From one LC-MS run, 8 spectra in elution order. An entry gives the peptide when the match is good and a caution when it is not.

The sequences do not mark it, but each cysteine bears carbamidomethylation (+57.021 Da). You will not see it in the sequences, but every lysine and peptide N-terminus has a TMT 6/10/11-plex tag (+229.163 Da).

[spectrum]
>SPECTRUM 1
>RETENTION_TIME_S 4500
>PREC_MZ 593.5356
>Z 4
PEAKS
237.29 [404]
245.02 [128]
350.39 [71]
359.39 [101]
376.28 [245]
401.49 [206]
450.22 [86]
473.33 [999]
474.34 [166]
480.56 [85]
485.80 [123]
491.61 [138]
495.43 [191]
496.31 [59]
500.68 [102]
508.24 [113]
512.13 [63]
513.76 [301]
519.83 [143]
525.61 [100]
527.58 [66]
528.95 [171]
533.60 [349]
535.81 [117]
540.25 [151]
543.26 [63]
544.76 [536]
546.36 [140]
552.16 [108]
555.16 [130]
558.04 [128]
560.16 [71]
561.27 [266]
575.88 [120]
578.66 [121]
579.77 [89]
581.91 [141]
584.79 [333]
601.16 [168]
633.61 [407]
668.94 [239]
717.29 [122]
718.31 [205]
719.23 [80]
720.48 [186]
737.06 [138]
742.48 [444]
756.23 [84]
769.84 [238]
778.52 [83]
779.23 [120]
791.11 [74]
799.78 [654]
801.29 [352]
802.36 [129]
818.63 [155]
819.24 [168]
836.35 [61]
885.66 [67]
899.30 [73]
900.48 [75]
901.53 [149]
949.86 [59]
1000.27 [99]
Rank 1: DYPLT(ph)PPPS(ph)PTVDEPK
Estimated confidence: about even
Not ruled out: DYPLTPPPS(ph)PT(ph)VDEPK, less likely
The doubt is over which residue is modified.
Annotation for the leading candidate: 473.33 y2 | 237.29 y2^2+ | 801.29 b5-H3PO4 | 376.28 y1 | 718.31 b4 | 474.34 y2 isotope | 737.06 y11^2+ | 802.36 b5-H3PO4 isotope | 717.29 y4 | 779.23 b12-H3PO4^2+ | 508.24 b2 | 359.39 y4^2+ or y1-NH3 | 778.52 b11^2+ or y12-H3PO4^2+ | 719.23 b4 isotope | 900.48 y6-NH3 | 899.30 b5 | 885.66 b13^2+ | 836.35 b13-H3PO4^2+

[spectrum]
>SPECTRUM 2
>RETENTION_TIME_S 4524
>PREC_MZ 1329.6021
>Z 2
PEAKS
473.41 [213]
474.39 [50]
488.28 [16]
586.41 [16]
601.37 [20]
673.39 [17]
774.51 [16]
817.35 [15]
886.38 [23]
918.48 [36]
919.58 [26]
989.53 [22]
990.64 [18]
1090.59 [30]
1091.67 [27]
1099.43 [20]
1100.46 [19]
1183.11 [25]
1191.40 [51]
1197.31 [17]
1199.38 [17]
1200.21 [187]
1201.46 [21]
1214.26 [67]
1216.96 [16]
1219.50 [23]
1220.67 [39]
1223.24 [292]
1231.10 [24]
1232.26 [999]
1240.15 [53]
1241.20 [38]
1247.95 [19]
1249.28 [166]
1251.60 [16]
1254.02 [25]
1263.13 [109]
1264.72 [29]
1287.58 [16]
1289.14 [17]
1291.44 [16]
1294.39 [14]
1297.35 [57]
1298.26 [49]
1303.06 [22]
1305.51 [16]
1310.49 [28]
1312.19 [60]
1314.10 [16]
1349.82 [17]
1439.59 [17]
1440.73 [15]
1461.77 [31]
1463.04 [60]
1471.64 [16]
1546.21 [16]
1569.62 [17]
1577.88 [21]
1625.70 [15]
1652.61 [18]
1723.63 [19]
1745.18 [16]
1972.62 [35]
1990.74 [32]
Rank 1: EELM(ox)S(ph)S(ph)DLEETAGSTSIPK
Estimated confidence: highly likely
Not ruled out: none
Mods: oxidation on M4, phosphorylation on S5 and phosphorylation on S6; Calculated mass: 2657.1838 Da
Annotation: 473.41 y2 | 474.39 y2 isotope | 918.48 y7 | 1461.77 y12 | 1090.59 y9 | 1310.49 b8 | 919.58 y7 isotope | 1219.50 y10 | 989.53 y8 | 1099.43 b7-H3PO4 | 990.64 y8 isotope | 673.39 y4 | 774.51 y5 | 488.28 b2 | 586.41 y3 | 817.35 b5-H3PO4

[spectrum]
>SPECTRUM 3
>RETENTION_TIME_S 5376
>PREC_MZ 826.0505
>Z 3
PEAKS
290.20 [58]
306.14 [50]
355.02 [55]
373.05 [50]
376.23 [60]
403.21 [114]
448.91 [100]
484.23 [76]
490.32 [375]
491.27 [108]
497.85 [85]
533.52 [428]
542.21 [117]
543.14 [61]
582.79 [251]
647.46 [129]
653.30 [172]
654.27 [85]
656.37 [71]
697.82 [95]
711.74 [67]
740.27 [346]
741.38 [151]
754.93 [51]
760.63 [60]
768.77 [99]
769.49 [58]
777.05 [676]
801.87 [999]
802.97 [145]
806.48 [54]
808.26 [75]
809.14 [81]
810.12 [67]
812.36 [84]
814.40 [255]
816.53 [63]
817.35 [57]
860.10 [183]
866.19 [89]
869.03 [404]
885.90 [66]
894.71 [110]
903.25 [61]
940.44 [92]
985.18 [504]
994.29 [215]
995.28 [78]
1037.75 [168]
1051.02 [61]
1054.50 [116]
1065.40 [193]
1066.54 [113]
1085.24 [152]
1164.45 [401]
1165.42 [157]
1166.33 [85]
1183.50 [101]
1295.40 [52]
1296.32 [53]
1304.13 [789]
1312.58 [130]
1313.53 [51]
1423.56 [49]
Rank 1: VSGS(ph)PEQAVEENLSSYSLDR
Estimated confidence: highly likely
Not ruled out: VS(ph)GSPEQAVEENLSSYSLDR, less likely
The doubt is over which residue is modified.
Mods: phosphorylation on S4; Calculated mass: 2475.1369 Da
Annotation for the leading candidate: 985.18 b16-H2O^2+ | 533.52 b8^2+ | 869.03 b14^2+ | 1164.45 b9 | 490.32 y4 | 740.27 y6 | 994.29 b7 or b16^2+ | 1065.40 b8 | 860.10 b14-H2O^2+ | 653.30 y5 | 1037.75 b17^2+ | 1165.42 b9 isotope | 1085.24 b18-H2O^2+ | 741.38 y6 isotope | 1312.58 y11 | 647.46 b10^2+ | 542.21 b4-H3PO4 | 1054.50 y9 | 403.21 y3 | 491.27 y4 isotope | 1183.50 y10 | 448.91 b7-H3PO4^2+ | 768.77 b12^2+ | 940.44 y8 | 866.19 b6 | 654.27 y5 isotope | 497.85 b7^2+ | 711.74 b11^2+ | 816.53 b13-H2O^2+ | 290.20 y2 | 1313.53 y11 isotope

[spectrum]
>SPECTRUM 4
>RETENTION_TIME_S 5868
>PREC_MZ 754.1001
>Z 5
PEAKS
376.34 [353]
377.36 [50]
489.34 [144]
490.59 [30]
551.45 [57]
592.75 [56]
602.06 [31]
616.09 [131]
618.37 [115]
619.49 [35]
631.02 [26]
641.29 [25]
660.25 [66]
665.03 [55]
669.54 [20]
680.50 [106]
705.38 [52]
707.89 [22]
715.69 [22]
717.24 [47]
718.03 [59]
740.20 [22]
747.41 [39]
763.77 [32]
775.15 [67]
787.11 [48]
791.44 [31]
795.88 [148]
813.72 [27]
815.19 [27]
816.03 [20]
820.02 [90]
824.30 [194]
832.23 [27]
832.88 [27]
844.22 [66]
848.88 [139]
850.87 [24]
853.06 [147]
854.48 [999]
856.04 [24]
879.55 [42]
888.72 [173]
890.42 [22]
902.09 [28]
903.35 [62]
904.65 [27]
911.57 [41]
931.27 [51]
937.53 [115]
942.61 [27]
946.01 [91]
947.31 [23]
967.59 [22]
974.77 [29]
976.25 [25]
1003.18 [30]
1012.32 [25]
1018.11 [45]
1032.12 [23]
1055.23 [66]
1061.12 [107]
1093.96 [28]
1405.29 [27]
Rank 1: YTFDFS(ph)EEEDDDADDDDDDNNDLEELK
Estimated confidence: highly likely
Not ruled out: none
Mods: phosphorylation on S6; Calculated mass: 3765.4780 Da
Annotation: 376.34 y1 | 888.72 b13-H3PO4^2+ | 853.06 b12-H3PO4^2+ | 489.34 y2 | 616.09 b8-H3PO4^2+ | 937.53 b13^2+ | 618.37 y3 | 1061.12 b16-H3PO4^2+ | 680.50 b9-H3PO4^2+ | 946.01 b14-H3PO4^2+ | 903.35 b5 | 377.36 y1 isotope | 747.41 y4 | 619.49 y3 isotope | 641.29 b3 | 947.31 y14^2+

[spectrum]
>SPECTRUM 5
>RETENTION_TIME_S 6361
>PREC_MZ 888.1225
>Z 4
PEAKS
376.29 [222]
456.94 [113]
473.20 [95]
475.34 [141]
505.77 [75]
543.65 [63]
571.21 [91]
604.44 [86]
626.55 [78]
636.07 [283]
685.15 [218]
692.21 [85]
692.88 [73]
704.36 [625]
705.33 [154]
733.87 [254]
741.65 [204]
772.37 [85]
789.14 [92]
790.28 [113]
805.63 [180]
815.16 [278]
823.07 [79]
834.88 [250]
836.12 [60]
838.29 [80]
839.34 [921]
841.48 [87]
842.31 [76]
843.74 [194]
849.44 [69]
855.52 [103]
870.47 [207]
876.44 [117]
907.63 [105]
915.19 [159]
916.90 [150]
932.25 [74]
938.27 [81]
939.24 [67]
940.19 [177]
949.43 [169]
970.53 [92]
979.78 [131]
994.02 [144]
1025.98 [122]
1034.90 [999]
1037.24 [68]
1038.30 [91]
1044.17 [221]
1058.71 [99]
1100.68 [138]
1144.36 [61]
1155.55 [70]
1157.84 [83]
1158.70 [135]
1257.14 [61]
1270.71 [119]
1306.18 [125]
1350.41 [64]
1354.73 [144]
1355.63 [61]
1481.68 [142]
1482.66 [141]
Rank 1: QDS(ph)DS(ph)DVVDIEEAEHDFMGEAHPVVFSR
Estimated confidence: almost certain
Not ruled out: none
Mods: phosphorylation on S3 and phosphorylation on S5; Calculated mass: 3548.4683 Da
Annotation: 1034.90 y18-H2O^2+ | 704.36 y6 | 815.16 y14^2+ | 1044.17 y18^2+ | 949.43 b22^3+ or b23-H3PO4^3+ | 915.19 y16^2+ | 705.33 y6 isotope | 1100.68 y19^2+ | 979.78 y17^2+ | 1270.71 b20-H3PO4^2+ | 456.94 y8^2+ | 473.20 b2 | 1038.30 b7-H3PO4 or b16-H3PO4^2+ | 841.48 y7 | 1157.84 y20^2+ | 1037.24 b6 | 1350.41 b9 | 543.65 y14^3+ | 1257.14 y22^2+

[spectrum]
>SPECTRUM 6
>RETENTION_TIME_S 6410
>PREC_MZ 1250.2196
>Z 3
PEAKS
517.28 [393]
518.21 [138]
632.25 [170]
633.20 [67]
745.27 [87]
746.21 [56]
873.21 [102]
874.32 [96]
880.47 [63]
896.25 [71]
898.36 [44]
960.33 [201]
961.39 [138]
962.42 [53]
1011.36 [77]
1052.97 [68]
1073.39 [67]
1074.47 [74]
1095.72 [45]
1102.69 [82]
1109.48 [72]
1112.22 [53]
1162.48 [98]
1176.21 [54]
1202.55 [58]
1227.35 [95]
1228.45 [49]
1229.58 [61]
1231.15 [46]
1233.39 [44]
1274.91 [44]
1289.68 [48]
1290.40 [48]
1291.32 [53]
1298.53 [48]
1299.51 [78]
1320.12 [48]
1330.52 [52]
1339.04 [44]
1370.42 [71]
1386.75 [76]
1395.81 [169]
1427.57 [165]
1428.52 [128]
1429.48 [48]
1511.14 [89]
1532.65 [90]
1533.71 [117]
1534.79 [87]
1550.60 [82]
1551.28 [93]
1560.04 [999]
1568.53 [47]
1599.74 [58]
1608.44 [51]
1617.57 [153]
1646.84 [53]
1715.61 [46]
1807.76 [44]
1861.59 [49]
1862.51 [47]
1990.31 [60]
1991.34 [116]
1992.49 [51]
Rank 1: S(ph)PSSDLDTDAEGDDFELLDQSELSQLDPASSR
Estimated confidence: about even
Not ruled out: SPSS(ph)DLDTDAEGDDFELLDQSELSQLDPASSR, less likely; SPS(ph)SDLDTDAEGDDFELLDQSELSQLDPASSR, less likely
The doubt is over which residue is modified.
Annotation for the leading candidate: 517.28 y5 | 960.33 y9 | 632.25 y6 | 1427.57 b11 | 518.21 y5 isotope | 961.39 y9 isotope | 1428.52 b11 isotope | 873.21 y8 | 1227.35 b9 | 1532.65 y14 | 745.27 y7 | 1550.60 b26-H2O^2+ or b26-NH3^2+ | 1011.36 b7 | 896.25 b6 | 1073.39 y10 | 633.20 y6 isotope | 1202.55 y11 | 1599.74 b13 | 1112.22 b8 | 1861.59 b15 | 1228.45 b9 isotope | 1298.53 b10 | 1862.51 b15 isotope

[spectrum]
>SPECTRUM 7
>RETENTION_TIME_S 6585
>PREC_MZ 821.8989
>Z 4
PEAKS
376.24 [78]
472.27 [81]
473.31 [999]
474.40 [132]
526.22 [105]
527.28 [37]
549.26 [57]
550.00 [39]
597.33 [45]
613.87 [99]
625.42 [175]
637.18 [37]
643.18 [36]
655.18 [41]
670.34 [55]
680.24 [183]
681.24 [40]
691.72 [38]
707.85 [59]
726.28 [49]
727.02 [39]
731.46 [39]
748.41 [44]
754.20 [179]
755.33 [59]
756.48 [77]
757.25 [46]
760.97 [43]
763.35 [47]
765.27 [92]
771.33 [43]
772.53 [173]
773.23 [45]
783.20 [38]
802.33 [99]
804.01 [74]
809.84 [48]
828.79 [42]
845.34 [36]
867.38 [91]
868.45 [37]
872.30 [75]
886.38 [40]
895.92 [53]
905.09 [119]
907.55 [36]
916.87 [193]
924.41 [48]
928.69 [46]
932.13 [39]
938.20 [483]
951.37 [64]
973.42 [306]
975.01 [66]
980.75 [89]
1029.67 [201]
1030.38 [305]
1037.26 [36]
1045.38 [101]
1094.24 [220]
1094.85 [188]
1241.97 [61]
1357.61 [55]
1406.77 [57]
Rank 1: SS(ph)PVPEMLEES(ph)QELLEPVVDDVPK
Estimated confidence: more likely than not
Not ruled out: S(ph)SPVPEMLEES(ph)QELLEPVVDDVPK, less likely; S(ph)S(ph)PVPEMLEESQELLEPVVDDVPK, less likely
The doubt is over which residue is modified.
Annotation for the leading candidate: 473.31 y2 | 973.42 b14^2+ | 1030.38 b15^2+ | 916.87 b13^2+ | 1094.85 b16^2+ | 680.24 b4 | 474.40 y2 isotope | 1045.38 b16-H3PO4^2+ | 802.33 y5 | 613.87 y9^2+ | 980.75 b15-H3PO4^2+ | 376.24 y1 | 1241.97 b19^2+ | 924.41 b14-H3PO4^2+ | 681.24 b4 isotope | 727.02 y11^2+

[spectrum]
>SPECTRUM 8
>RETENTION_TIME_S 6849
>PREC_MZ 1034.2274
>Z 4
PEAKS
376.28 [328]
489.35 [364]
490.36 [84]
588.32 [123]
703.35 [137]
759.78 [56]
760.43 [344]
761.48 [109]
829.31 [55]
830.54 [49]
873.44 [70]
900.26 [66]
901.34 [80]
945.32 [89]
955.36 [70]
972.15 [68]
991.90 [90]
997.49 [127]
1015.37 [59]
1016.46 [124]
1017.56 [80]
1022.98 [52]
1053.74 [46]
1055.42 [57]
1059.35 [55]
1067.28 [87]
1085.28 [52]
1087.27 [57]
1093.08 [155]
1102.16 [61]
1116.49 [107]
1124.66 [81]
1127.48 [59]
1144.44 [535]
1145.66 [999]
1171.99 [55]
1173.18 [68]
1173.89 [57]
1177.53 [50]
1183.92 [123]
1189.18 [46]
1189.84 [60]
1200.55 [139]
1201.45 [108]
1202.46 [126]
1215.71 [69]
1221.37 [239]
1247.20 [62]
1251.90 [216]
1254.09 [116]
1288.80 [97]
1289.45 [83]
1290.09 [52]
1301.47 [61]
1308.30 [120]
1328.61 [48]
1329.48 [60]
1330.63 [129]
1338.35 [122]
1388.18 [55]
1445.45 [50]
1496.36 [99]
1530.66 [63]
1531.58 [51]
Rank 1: ALENGDADEPSFS(ph)DPEDFVDDVSEEELLGDVLK
Estimated confidence: about even
Not ruled out: ALENGDADEPS(ph)FSDPEDFVDDVSEEELLGDVLK, less likely; ALENGDADEPSFSDPEDFVDDVS(ph)EEELLGDVLK, less likely
The doubt is over which residue is modified.
Annotation for the leading candidate: 1144.44 b9 | 489.35 y2 | 760.43 y5 | 376.28 y1 | 1221.37 b20-H2O^2+ | 703.35 y4 | 997.49 b8-H2O | 588.32 y3 | 761.48 y5 isotope | 1116.49 a9 | 1288.80 b22-H3PO4^2+ | 490.36 y2 isotope | 873.44 y6 | 900.26 b7 | 1127.48 b9-NH3 | 1015.37 b8 | 829.31 b6 | 1445.45 b24^2+ | 1189.18 y19^2+

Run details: organism=Homo sapiens. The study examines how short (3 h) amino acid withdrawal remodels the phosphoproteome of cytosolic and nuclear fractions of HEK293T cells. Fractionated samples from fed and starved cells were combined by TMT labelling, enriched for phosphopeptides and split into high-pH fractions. Sample conditions: strain: HEK293T; material: cells; extract: phosphopeptide enrichment (Fe-NTA); fraction: 3. The peptides come from proteins digested with trypsin. Instrument used: Orbitrap Fusion Lumos. Fragmentation used: CID. Fragment masses are of low resolution, good to about 0.5 m/z.